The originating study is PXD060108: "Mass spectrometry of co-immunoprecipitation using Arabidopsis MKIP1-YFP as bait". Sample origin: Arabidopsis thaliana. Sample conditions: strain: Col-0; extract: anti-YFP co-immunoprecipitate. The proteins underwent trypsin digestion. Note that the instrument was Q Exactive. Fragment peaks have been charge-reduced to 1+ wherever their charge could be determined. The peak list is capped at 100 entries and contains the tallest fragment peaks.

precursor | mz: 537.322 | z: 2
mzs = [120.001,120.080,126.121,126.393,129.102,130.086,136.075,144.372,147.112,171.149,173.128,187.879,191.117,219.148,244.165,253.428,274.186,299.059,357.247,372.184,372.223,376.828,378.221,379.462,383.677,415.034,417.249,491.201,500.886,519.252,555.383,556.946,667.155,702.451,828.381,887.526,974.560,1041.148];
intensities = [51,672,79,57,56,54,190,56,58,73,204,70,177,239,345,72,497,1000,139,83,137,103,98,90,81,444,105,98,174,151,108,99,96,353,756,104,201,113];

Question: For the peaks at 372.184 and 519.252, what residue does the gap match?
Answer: Gap: 147.068 | Match: phenylalanine (F) | Residue mass: 147.068

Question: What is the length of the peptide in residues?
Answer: Its length is 10 residues.

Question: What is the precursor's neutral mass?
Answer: Multiplying (m/z − 1.00728) by 2 gives a neutral mass of 1072.629 Da.

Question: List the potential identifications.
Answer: VSNAFVVLPK
P(correct): 99%

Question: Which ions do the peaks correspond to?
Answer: 120.080 (immonium F) | 129.102 (y1-H2O) | 130.086 (y1-NH3) | 147.112 (y1) | 244.165 (y2) | 357.247 (y3) | 372.184 (b4) | 417.249 (internal-AFVV) | 519.252 (b5) | 555.383 (y5) | 702.451 (y6) | 887.526 (y8) | 974.560 (y9)